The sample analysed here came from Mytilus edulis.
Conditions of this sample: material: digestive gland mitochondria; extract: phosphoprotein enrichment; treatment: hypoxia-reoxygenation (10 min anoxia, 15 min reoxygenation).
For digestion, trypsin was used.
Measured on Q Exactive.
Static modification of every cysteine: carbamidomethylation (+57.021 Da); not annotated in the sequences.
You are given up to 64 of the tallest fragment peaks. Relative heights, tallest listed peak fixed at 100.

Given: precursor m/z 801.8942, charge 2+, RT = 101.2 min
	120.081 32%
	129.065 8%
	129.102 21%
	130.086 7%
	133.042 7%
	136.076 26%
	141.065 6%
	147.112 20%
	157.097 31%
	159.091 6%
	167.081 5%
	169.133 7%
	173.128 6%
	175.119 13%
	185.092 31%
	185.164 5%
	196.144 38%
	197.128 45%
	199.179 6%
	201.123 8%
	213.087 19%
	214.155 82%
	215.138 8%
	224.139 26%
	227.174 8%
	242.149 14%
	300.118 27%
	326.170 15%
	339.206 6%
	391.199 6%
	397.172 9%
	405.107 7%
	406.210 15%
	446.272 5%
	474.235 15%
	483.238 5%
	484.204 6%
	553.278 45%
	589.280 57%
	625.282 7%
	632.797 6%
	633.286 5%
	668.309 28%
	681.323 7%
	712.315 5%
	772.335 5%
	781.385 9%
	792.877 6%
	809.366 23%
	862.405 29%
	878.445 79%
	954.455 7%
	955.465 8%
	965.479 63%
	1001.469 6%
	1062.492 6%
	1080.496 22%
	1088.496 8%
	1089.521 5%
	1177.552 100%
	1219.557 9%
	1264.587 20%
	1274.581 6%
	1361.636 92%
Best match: QLPSPDSPLDFCVK
Assignment confidence: 99%
Next best: nothing close
Mods: only the fixed ones
Monoisotopic mass: 1601.7759 Da
Precursor mass error: -1.3 ppm
Bond coverage: 11 of 13
Protein: FARP2 (MEDL_32697, A0A8S3SGU1)
Residues: 68-81
Species: Mytilus edulis
Precursor neutral mass: 1601.774 Da
Order not fixed by the main ion series: Q1-L2, C12-V13
Peak annotations:
| m/z | ion |
|---|---|
| 120.081 | imm(F) |
| 129.102 | y1-H2O |
| 130.086 | y1-NH3 |
| 133.042 | imm(C(cam)) |
| 147.112 | y1 |
| 157.097 | internal PS-CO |
| 167.081 | internal PS-H2O |
| 185.092 | internal PS |
| 213.087 | internal PD |
| 214.155 | a2 |
| 224.139 | b2-H2O |
| 242.149 | b2 |
| 300.118 | internal SPD |
| 326.170 | internal PLD |
| 339.206 | b3 |
| 397.172 | internal PSPD |
| 406.210 | y3 |
| 474.235 | y8-H2O++ |
| 483.238 | y8++ |
| 484.204 | internal PSPDS |
| 553.278 | y4 |
| 589.280 | y10++ |
| 625.282 | internal PDSPLD |
| 632.797 | y11++ |
| 668.309 | y5 |
| 681.323 | y12++ |
| 781.385 | y6 |
| 792.877 | p-H2O++ |
| 878.445 | y7 |
| 965.479 | y8 |
| 1062.492 | y9-H2O |
| 1080.496 | y9 |
| 1177.552 | y10 |
| 1264.587 | y11 |
| 1361.636 | y12 |